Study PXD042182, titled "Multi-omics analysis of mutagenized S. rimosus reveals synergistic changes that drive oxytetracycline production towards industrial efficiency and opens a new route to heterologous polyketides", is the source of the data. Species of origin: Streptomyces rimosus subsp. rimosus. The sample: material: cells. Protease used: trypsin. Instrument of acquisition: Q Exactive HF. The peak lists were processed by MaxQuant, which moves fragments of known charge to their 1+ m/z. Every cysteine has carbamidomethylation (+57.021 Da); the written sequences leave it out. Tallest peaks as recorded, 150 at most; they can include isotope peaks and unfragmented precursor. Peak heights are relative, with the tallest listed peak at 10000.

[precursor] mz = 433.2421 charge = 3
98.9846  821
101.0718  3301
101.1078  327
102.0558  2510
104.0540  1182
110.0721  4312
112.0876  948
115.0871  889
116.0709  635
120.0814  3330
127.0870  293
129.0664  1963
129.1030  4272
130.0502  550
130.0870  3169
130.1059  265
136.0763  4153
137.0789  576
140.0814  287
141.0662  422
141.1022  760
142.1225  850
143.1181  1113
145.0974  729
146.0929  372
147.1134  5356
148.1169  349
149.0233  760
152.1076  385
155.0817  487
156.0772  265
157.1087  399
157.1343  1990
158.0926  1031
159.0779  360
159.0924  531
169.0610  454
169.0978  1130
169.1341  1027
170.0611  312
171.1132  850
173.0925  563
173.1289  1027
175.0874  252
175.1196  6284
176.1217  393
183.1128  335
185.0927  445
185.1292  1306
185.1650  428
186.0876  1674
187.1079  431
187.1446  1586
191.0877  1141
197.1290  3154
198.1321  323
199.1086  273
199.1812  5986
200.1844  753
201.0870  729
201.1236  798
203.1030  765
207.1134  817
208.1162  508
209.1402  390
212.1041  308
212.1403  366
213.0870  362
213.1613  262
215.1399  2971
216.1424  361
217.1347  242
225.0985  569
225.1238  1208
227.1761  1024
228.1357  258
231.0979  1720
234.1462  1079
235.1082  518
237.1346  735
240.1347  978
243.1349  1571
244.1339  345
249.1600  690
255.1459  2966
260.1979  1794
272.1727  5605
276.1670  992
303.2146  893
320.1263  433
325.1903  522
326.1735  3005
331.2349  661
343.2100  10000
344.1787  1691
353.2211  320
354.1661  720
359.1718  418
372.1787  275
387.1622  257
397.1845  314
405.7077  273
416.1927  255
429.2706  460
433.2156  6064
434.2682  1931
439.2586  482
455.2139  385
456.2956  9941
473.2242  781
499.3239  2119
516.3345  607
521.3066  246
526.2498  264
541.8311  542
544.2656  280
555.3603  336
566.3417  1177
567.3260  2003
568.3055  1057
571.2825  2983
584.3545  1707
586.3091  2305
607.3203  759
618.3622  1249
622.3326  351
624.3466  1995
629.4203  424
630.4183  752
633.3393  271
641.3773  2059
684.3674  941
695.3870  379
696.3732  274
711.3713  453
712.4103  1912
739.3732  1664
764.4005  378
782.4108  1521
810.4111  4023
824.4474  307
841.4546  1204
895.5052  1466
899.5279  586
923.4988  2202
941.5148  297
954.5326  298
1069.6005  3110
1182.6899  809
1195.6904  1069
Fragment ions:
- imm Q, 101.0718
- imm E, 102.0558
- imm R-17, 112.0876
- y(1)-18, 157.1087
- y(1)-17, 158.0926
- y(1), 175.1196
- y(1) isotope, 176.1217
- a(2), 187.1446
- b(2)-18, 197.1290
- b(2)-18 isotope, 198.1321
- b(2), 215.1399
- b(2) isotope, 216.1424
- y(2)-17, 255.1459
- y(2), 272.1727
- b(3)-18, 326.1735
- y(3), 343.2100
- b(3), 344.1787
- internal-ELE-18, 354.1661
- internal-ELE, 372.1787
- b(4)-18, 439.2586
- y(4), 456.2956
- internal-TELE, 473.2242
- y(5)-17, 567.3260
- b(5)-18, 568.3055
- y(5), 584.3545
- b(5), 586.3091
- y(6)-17, 624.3466
- y(6), 641.3773
- y(7)-17, 695.3870
- y(7), 712.4103
- y(8), 841.4546
- y(9), 954.5326
Best match: LTELEAGQIAPR
Conf.: very high, 99%
Calculated mass: 1296.7038 Da
Precursor error: +0.5 ppm
Bond coverage: 10 of 11
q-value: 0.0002
Source protein: Lipoprotein (SRIMR7_33985, A0ABY3ZBL7)
Measured neutral mass: 1296.704 Da
Order taken from the database: L1-T2